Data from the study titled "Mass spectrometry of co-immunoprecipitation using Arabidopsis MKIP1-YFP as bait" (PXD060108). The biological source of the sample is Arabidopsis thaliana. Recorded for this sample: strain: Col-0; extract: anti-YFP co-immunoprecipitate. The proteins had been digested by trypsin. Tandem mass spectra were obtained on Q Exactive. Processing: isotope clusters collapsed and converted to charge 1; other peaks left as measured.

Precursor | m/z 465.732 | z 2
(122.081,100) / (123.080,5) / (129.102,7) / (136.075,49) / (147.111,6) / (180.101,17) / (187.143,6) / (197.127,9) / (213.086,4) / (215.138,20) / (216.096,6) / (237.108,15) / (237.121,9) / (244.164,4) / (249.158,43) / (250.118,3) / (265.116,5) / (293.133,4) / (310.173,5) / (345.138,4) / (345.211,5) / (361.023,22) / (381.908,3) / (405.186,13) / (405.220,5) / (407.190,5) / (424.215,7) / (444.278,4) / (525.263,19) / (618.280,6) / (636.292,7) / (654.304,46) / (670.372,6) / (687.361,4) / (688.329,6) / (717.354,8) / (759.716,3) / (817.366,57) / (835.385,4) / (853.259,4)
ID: IYETNYK (confident)
PTMs: none | Molecular formula: C43H63N9O14 | Share of listed intensity explained: 47% | Bond coverage: 6 of 6 | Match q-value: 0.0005 | Order not shown by the fragments: none
Peak annotations: 147.11: y1, 310.17: y2, 424.22: y3, 525.26: y4, 654.30: y5, 817.37: y6, 129.10: y1-H2O, 407.19: y3-NH3, 636.29: y5-H2O, 249.16: a2, 216.10: int. TN, 345.14: int. ETN, 136.08: imm Y